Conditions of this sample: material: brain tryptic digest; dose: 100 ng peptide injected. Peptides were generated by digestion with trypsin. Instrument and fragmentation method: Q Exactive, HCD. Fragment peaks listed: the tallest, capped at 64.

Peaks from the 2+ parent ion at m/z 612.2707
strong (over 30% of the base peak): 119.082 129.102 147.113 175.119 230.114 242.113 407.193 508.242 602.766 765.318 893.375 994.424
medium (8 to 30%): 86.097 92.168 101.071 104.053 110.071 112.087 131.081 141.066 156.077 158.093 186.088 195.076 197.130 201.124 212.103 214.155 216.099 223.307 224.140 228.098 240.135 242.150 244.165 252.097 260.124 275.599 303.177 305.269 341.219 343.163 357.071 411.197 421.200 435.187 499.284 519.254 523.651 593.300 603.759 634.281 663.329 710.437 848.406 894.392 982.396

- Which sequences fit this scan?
  TQTQMDSEQR, probability 99%

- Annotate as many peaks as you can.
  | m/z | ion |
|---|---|
| 101.071 | Imm-Q |
| 104.053 | Imm-M |
| 112.087 | Imm-R-NH3 |
| 158.093 | y1-NH3 |
| 175.119 | y1 |
| 212.103 | b2-H2O |
| 230.114 | b2 |
| 303.177 | y2 |
| 519.254 | y4 |
| 603.759 | p-NH3^2 |
| 634.281 | y5 |
| 765.318 | y6 |
| 893.375 | y7 |
| 994.424 | y8 |

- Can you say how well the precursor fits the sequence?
  Error +1.7 ppm vs. calculated m/z 612.2697.